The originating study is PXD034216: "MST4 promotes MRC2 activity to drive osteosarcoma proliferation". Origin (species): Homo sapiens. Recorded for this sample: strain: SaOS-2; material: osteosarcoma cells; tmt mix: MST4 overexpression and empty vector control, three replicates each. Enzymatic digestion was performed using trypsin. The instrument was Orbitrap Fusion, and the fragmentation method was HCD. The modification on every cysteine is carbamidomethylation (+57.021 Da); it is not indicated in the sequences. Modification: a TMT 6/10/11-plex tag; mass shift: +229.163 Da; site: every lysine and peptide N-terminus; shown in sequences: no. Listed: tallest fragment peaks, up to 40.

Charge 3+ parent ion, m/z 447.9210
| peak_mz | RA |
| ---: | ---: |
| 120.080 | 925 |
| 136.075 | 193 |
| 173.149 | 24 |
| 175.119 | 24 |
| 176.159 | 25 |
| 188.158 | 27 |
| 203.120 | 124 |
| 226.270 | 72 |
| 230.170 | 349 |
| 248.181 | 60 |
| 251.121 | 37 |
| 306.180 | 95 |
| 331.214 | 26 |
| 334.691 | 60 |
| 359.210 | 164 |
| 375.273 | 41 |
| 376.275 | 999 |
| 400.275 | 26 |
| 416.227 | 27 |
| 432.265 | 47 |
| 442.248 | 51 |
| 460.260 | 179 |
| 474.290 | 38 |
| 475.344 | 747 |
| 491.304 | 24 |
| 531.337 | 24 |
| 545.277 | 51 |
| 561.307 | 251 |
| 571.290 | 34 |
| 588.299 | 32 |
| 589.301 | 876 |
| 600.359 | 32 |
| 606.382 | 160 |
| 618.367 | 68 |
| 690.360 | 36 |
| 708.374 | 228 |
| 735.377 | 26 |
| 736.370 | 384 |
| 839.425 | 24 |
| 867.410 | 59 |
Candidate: ETEFMVK - very high, 99%
Mods: only the fixed ones
Formula: C55[13C]8H102N10[15N]2O17S
Precursor mass error: -0.3 ppm
Share of listed intensity explained: 82%
Backbone bonds with an ion: 6 of 6
Species: Homo sapiens
Residues the ladder does not order: none
Annotation:
m/z 120.080: imm(F)
m/z 230.170: cleaved tag
m/z 331.214: a1
m/z 359.210: b1
m/z 376.275: y1
m/z 432.265: a2
m/z 442.248: precursor-NH3(3+)
m/z 460.260: b2
m/z 475.344: y2
m/z 561.307: a3
m/z 571.290: b3-H2O
m/z 589.301: b3
m/z 606.382: y3
m/z 708.374: a4
m/z 736.370: b4
m/z 867.410: b5